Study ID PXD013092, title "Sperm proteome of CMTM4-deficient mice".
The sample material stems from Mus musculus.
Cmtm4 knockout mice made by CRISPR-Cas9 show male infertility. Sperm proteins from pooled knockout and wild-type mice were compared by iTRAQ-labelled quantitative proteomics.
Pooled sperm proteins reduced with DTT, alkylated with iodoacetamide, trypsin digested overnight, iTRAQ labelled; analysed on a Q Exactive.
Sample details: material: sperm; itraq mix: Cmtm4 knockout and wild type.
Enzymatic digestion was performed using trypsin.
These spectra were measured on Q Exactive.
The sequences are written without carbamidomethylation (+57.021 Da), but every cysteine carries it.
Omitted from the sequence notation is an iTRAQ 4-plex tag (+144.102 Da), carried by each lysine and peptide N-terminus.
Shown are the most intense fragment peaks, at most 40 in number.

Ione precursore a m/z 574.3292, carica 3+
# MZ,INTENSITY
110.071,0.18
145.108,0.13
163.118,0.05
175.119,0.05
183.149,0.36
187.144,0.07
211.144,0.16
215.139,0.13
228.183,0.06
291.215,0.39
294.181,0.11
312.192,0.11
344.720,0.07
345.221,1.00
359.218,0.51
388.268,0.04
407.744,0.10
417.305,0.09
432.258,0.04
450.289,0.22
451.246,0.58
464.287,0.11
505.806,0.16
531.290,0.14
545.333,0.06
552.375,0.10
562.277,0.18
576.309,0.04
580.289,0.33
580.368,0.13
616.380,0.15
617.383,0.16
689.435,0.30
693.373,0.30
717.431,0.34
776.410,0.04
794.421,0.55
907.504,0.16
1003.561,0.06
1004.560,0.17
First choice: KYHPLTLECK (prob. 0.99)
Molecular formula: C70[13C]9H129N18[15N]3O19S
Calculated mass: 1719.9707 Da
Matched intensity: 73%
Cleavages seen: 9 of 9
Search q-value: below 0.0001
Protein's organism: Mus musculus
Measured neutral mass: 1719.966 Da
Peak labels:
  291.215 y1
  451.246 y2
  580.289 y3
  693.373 y4
  794.421 y5
  907.504 y6
  1004.560 y7
  417.305 b1
  580.368 b2
  717.431 b3
  359.218 b3 2+
  407.744 b4 2+
  464.287 b5 2+
  562.277 y3-H2O
  776.410 y5-H2O
  505.806 b6-H2O 2+
  552.375 a2
  689.435 a3
  183.149 int. PL-CO
  187.144 int. LT-CO
  211.144 int. PL
  215.139 int. LT
  294.181 int. PLT-H2O
  312.192 int. PLT
  110.071 immonium H
  145.108 intact tag